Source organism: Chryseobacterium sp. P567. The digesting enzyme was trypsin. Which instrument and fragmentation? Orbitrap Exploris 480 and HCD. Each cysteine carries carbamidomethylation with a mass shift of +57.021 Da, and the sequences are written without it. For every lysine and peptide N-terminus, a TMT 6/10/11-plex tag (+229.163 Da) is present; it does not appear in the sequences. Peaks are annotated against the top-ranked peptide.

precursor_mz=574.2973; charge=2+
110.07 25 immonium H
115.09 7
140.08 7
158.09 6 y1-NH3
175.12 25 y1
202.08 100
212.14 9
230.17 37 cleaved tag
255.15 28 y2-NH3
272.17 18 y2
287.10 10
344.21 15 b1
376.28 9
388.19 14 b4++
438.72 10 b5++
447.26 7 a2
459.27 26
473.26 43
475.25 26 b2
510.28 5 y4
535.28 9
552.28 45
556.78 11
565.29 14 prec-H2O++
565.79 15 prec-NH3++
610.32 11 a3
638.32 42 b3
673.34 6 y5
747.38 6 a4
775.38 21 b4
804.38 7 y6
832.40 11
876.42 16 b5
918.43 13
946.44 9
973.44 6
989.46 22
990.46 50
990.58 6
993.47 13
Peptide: NMYHTPR (very high)
Modifications: only the fixed ones; Monoisotopic mass: 1146.5807 Da; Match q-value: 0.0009; Neutral mass: 1146.580 Da